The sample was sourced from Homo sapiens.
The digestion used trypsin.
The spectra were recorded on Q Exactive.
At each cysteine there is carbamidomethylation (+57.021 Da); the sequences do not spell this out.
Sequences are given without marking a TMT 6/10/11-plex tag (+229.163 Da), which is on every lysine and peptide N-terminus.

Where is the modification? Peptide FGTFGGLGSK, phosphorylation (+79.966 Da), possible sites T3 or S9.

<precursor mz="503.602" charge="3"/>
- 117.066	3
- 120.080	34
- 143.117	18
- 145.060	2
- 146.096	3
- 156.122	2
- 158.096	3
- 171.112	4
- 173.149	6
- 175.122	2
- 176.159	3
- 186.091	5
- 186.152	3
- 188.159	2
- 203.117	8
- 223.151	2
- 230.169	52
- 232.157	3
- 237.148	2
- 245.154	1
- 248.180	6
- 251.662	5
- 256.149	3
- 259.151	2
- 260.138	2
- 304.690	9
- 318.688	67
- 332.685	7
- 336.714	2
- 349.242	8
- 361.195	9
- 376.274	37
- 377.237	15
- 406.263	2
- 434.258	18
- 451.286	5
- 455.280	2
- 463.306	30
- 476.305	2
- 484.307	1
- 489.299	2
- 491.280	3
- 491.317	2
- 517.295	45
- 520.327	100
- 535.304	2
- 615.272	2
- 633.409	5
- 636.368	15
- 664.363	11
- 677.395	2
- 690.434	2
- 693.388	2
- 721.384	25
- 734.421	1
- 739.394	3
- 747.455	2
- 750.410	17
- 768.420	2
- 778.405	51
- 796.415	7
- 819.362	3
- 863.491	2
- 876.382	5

When tested against y2 at 463.306, y3 at 520.327 and b6 at 876.382, the placement at T3 holds and the placement at S9 does not. The site of modification is T3; the peptide is FGT[+79.9663]FGGLGSK.

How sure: 99%
Identified fragments:
117.066  internal GS-CO
120.080  Imm-F
143.117  internal GL-CO
145.060  internal GS
171.112  internal GL
223.151  y2-H2O²⁺
230.169  tag ion
232.157  y2²⁺
251.662  y3-H2O²⁺
336.714  y5-H2O²⁺
349.242  a1
376.274  y1
377.237  b1
406.263  a2
434.258  b2
463.306  y2
517.295  b3-H3PO4
520.327  y3
615.272  b3
633.409  y4
664.363  b4-H3PO4
690.434  y5
721.384  b5-H3PO4
747.455  y6
778.405  b6-H3PO4
819.362  b5
876.382  b6